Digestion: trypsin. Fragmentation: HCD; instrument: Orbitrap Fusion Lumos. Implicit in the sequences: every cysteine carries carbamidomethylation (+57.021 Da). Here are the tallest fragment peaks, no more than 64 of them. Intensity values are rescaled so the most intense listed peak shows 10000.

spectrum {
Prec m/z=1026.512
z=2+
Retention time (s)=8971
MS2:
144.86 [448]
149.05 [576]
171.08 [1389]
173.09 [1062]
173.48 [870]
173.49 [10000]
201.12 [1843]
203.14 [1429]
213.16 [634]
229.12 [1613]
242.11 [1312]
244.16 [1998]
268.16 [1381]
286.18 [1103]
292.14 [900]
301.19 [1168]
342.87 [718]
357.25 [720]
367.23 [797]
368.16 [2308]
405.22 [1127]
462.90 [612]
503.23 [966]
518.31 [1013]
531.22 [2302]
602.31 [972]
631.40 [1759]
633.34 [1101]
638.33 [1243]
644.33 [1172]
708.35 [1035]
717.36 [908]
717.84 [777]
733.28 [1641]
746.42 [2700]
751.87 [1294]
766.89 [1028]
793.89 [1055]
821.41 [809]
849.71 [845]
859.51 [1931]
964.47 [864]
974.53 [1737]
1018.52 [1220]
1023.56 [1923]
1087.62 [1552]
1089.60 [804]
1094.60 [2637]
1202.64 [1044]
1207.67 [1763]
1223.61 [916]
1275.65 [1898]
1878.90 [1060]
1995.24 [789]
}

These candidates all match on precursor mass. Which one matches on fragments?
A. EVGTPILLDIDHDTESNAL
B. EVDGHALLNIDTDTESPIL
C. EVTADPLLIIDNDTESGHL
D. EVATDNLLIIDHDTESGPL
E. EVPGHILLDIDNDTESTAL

E

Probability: 0.98
Peak identities: y2 +AL at 203.14, b2 +EV at 229.12, b6 at 633.34, b7 +L at 746.42, b8 +L at 859.51, b9 +D at 974.53, b10 +I at 1087.62, b11 +D at 1202.64, b14 2+ +NDT at 766.89, y3-H2O at 286.18, a2 at 201.12, internal PGH at 292.14, internal PGHIL at 518.31, internal PGHILL at 631.40